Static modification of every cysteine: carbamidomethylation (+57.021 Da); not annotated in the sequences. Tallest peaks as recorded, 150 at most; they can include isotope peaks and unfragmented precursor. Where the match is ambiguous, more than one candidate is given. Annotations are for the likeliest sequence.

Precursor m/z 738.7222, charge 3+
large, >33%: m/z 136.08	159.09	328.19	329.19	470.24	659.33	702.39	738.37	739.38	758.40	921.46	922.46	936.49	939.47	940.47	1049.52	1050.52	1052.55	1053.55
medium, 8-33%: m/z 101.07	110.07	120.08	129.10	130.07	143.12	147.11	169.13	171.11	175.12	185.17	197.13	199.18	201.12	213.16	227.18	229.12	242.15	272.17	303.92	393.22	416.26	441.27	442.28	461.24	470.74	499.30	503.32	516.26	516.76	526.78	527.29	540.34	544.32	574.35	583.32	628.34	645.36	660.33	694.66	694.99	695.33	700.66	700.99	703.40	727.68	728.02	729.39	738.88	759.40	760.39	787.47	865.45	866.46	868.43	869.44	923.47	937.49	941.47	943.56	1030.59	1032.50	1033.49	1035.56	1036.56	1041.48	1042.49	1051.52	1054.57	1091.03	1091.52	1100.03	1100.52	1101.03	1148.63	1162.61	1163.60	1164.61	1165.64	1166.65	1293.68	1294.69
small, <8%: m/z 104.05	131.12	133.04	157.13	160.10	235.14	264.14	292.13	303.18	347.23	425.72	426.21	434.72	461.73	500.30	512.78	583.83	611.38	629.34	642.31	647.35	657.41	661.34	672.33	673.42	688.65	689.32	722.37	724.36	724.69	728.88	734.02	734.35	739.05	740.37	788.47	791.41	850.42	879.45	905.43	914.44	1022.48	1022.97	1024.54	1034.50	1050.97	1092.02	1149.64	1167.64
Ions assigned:
mz,ion
175.12,y_1 +R
272.17,y_2 +P
329.19,y_3 +G
499.30,y_5 +GL
659.33,y_6 +C
758.40,y_7 +V
921.46,y_8 +Y
1049.52,y_9 +Q
1162.61,y_10 +I
393.22,b_4
740.37,b_7 +PYS
868.43,b_8 +Q
434.72,b_8(2+)
939.47,b_9 +A
470.24,b_9(2+)
1052.55,b_10 +L
526.78,b_10(2+)
1165.64,b_11 +I
583.32,b_11(2+)
647.35,b_12(2+) +Q
728.88,b_13(2+) +Y
1032.50,y_9-17
729.39,y_13-17(2+)
722.37,b_7-18
850.42,b_8-18
425.72,b_8-18(2+)
157.13,a_2
143.12,int. GL-28
171.11,int. GL
199.18,int. LI-28
227.18,int. LI
242.15,int. IQ
264.14,int. QY-28
292.13,int. QY
660.33,int. PYSQAL
101.07,Q immonium
110.07,H immonium
133.04,C(cam) immonium
136.08,Y immonium
470.74,b_9(2+) iso1
500.30,y_5 iso1
527.29,b_10(2+) iso1
583.83,b_11(2+) iso1
661.34,int. PYSQAL iso1
759.40,y_7 iso1
869.44,b_8 iso1
922.46,y_8 iso1
923.47,y_8 iso2
940.47,b_9 iso1
941.47,b_9 iso2
1033.49,y_9-17 iso1
1034.50,y_9-17 iso2
1050.52,y_9 iso1
1051.52,y_9 iso2
1053.55,b_10 iso1
1166.65,b_11 iso1
1167.64,b_11 iso2
Proposed sequence: AIAHPYSQALIQYVCGLGPR 99%
Mods: only the fixed ones | Formula: C100H156N28O27S | Share of listed intensity explained: 53% | Bond coverage: 13 of 19 | Organism: Mus musculus | Neutral mass: 2213.145 Da

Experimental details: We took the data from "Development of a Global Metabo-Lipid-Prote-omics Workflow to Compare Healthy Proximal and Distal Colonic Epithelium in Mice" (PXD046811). The sample was prepared from Mus musculus. Sample details: genotype: wild type; health: healthy. The digesting enzyme was trypsin. Instrument and fragmentation method: Q Exactive HF-X, HCD.